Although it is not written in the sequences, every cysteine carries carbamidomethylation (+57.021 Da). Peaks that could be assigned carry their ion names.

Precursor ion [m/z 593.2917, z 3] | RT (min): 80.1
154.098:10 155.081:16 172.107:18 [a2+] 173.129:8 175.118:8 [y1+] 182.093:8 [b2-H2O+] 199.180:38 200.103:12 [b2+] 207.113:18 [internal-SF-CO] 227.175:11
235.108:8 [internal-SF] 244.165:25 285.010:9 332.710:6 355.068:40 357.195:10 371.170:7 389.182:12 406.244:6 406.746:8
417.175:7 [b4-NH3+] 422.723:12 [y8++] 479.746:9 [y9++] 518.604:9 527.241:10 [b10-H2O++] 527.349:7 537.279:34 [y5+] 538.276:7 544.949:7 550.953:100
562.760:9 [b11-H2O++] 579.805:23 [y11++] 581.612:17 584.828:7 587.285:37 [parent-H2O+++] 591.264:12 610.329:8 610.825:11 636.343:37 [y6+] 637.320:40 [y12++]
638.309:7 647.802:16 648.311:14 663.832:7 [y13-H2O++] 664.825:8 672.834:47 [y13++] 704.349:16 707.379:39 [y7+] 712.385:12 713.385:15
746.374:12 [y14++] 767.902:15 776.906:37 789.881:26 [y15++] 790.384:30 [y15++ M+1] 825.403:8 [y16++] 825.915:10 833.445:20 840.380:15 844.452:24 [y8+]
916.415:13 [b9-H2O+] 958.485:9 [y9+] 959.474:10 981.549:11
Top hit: QASFADSLNHAVGFASR - very high
Modifications: none
Matched intensity: 46%

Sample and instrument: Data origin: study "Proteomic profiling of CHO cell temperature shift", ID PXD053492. The origin of the sample is Cricetulus griseus. Recorded for this sample: strain: CHO-K1 (monoclonal antibody producing); material: cells; medium: SFM-II; treatment: temperature shift to 31 °C. Protein cleavage by trypsin. Fragmentation: HCD; instrument: Orbitrap Eclipse.